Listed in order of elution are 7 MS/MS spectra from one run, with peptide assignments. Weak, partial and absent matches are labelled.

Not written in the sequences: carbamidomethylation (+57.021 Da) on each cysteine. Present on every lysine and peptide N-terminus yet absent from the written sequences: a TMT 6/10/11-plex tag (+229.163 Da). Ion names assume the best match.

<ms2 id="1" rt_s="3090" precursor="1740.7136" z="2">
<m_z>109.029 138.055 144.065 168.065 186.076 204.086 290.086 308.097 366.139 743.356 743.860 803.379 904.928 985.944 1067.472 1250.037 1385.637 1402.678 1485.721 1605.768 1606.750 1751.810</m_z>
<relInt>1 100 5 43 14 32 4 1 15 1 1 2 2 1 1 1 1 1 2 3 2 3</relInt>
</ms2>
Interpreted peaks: none made
Proposed peptide: unidentified

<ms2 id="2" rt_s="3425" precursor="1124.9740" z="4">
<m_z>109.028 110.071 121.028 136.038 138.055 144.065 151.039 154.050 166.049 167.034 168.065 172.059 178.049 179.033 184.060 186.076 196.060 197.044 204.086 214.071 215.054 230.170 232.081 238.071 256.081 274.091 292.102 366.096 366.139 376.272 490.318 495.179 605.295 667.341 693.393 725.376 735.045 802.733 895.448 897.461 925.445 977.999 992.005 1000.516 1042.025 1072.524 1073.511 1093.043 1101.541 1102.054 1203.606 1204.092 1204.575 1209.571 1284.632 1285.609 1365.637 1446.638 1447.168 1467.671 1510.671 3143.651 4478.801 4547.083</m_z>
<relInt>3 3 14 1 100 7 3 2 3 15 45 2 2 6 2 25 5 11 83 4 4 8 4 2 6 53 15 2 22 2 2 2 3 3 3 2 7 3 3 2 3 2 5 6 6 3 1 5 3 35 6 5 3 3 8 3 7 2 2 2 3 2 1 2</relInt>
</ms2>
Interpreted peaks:
376.272 y1 +K
490.318 y2 +N
725.376 b4
925.445 b6 +AE
1072.524 b7 +F
1209.571 b8 +H
605.295 b8^2
897.461 a6
138.055 HexNAc fragment
144.065 HexNAc fragment
168.065 HexNAc-2H2O
186.076 HexNAc-H2O
204.086 HexNAc
274.091 NeuAc-H2O
292.102 NeuAc
366.139 HexHexNAc
667.341 Y0^3
735.045 Y1^3
802.733 Y2^3
1000.516 Y0^2
1102.054 Y1^2
1203.606 Y2^2
1284.632 Y3^2
1365.637 Y4^2
110.071 imm H
230.170 tag ion
Proposed peptide: HTEQAEFHVSDN(+2495.87)K with an M+1 precursor (strong)
Monoisotopic mass: 4494.8844 Da
Cleavages seen: 6 of 12
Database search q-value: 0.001

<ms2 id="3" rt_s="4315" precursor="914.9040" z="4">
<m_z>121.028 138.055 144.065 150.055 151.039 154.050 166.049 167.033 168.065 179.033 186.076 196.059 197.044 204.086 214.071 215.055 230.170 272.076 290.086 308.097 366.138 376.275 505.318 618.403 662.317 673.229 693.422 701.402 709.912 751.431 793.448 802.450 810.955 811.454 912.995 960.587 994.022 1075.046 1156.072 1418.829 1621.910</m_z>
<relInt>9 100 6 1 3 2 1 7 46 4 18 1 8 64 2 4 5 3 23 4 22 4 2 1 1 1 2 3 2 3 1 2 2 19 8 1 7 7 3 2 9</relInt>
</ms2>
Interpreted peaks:
376.275 y1 +K
505.318 y2 +E
618.403 y3 +L
960.587 y6 +TQI
138.055 HexNAc fragment
144.065 HexNAc fragment
168.065 HexNAc-2H2O
186.076 HexNAc-H2O
204.086 HexNAc
290.086 NeuGc-H2O
308.097 NeuGc
366.138 HexHexNAc
709.912 Y0^2
811.454 Y1^2
912.995 Y2^2
994.022 Y3^2
1075.046 Y4^2
1156.072 Y5^2
1418.829 Y0
1621.910 Y1
230.170 tag ion
Proposed peptide: N(+2236.76)DTQILEK with an M+1 precursor (strong)
Monoisotopic mass: 3654.5805 Da
Cleavages seen: 4 of 7
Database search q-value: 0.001

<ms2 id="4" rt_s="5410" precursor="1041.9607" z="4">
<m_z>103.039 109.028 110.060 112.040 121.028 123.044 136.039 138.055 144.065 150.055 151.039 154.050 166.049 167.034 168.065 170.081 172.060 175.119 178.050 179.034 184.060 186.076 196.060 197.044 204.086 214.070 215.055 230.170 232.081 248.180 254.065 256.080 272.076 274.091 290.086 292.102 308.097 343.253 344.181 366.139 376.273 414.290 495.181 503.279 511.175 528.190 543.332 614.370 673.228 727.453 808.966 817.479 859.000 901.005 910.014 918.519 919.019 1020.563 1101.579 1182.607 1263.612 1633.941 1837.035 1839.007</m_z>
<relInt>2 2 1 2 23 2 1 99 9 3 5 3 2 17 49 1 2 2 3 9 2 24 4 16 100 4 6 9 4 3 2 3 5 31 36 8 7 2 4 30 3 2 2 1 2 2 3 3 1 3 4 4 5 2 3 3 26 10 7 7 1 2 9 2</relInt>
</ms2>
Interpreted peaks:
376.273 y1 +K
343.253 b1 +L
414.290 b2 +A
543.332 b3 +E
614.370 b4 +A
727.453 b5 +L
138.055 HexNAc fragment
144.065 HexNAc fragment
168.065 HexNAc-2H2O
186.076 HexNAc-H2O
204.086 HexNAc
274.091 NeuAc-H2O
292.102 NeuAc
366.139 HexHexNAc
528.190 Hex2HexNAc
817.479 Y0^2
919.019 Y1^2
1020.563 Y2^2
1101.579 Y3^2
1182.607 Y4^2
1633.941 Y0
1837.035 Y1
230.170 tag ion
Proposed peptide: LAEALTTSQNK with an N-glycan of about 2530 Da, composition not settled, taking the precursor as the M+1 isotope peak (strong)

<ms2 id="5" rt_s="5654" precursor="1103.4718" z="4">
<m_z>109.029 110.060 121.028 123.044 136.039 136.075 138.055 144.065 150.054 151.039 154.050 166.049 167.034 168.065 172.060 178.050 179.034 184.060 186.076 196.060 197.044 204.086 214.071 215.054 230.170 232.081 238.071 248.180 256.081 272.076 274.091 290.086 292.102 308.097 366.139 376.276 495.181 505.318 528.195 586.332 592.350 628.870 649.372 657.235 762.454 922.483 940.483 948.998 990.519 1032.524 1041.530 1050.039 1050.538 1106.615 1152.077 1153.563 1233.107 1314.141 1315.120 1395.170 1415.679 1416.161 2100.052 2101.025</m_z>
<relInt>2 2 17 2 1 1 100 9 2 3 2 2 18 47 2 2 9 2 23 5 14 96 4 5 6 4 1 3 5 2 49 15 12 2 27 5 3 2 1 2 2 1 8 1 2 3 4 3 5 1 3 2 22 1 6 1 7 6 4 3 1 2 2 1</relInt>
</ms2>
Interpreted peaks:
376.276 y1 +K
505.318 y2 +E
592.350 y3 +S
649.372 y4 +G
762.454 y5 +I
922.483 y6 +C
1106.615 y8 +AL
138.055 HexNAc fragment
144.065 HexNAc fragment
168.065 HexNAc-2H2O
186.076 HexNAc-H2O
204.086 HexNAc
274.091 NeuAc-H2O
290.086 NeuGc-H2O
292.102 NeuAc
308.097 NeuGc
366.139 HexHexNAc
528.195 Hex2HexNAc
657.235 HexHexNAcNeuAc
948.998 Y0^2
1050.538 Y1^2
1152.077 Y2^2
1233.107 Y3^2
1314.141 Y4^2
1395.170 Y5^2
230.170 tag ion
Proposed peptide: N(+2511.86)SSLCALCIGSEK with an M+2 precursor (strong)
Monoisotopic mass: 4407.8478 Da
Cleavages seen: 7 of 12
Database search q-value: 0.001
Protein's organism: Bos taurus

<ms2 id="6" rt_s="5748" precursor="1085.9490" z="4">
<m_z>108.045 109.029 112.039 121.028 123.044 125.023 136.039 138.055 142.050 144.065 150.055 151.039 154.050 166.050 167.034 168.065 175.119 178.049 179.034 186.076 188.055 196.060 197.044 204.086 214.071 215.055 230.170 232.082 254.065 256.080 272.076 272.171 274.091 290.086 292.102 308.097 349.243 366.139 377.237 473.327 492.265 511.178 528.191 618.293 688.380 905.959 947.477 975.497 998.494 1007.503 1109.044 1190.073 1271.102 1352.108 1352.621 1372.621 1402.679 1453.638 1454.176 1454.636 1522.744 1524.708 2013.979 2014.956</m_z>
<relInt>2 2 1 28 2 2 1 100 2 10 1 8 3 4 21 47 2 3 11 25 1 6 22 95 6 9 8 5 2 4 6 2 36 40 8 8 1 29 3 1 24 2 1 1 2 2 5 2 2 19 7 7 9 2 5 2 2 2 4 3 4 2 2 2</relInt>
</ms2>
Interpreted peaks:
175.119 y1 +R
272.171 y2 +P
377.237 b1 +F
492.265 b2 +D
688.380 b4 +PV
975.497 b7 +TGE
349.243 a1
138.055 HexNAc fragment
144.065 HexNAc fragment
168.065 HexNAc-2H2O
186.076 HexNAc-H2O
204.086 HexNAc
274.091 NeuAc-H2O
290.086 NeuGc-H2O
292.102 NeuAc
308.097 NeuGc
366.139 HexHexNAc
528.191 Hex2HexNAc
905.959 Y0^2
1007.503 Y1^2
1109.044 Y2^2
1190.073 Y3^2
1271.102 Y4^2
1352.108 Y5^2
2013.979 Y1
230.170 tag ion
1352.621 Y5^2+i
Proposed peptide: FDPVTGEVN(+2527.86)STYPR with an M+2 precursor (strong)
Monoisotopic mass: 4337.7677 Da
Cleavages seen: 6 of 13
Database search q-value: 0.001
Protein's organism: Bos taurus

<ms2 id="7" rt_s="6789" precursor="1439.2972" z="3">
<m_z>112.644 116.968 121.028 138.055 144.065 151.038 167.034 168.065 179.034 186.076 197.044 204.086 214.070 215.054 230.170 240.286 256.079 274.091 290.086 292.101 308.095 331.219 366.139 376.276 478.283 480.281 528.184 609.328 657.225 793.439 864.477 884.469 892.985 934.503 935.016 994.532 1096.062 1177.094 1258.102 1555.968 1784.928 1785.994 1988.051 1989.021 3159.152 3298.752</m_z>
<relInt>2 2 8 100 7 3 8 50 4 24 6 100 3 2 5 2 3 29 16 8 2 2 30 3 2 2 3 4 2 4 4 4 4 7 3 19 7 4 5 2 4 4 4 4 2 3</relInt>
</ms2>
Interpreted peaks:
376.276 y1 +K
331.219 b1 +T
478.283 b2 +F
609.328 b3 +M
793.439 b5 +LA
864.477 b6 +A
138.055 HexNAc fragment
144.065 HexNAc fragment
168.065 HexNAc-2H2O
186.076 HexNAc-H2O
204.086 HexNAc
274.091 NeuAc-H2O
292.101 NeuAc
366.139 HexHexNAc
528.184 Hex2HexNAc
657.225 HexHexNAcNeuAc
892.985 Y0^2
994.532 Y1^2
1096.062 Y2^2
1177.094 Y3^2
1258.102 Y4^2
1988.051 Y1
230.170 tag ion
Proposed peptide: TFMLAASWNGTK, glycosylated (about 2530 Da of glycan, composition uncertain), taking the precursor as the M+1 isotope peak (strong)

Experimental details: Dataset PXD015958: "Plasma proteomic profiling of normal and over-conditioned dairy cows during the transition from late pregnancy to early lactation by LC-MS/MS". The sample under study is from Bos taurus. Plasma proteins reduced (DTT), alkylated (IAA), acetone-precipitated, trypsin-digested, TMT 10plex labelled with a pooled internal standard (126); nano-LC C18 120 min gradient, Q Exactive Plus, positive mode, DDA Top8, HCD. The sample: strain: Holstein; material: blood plasma. The protease used was trypsin. Spectra from Q Exactive Plus.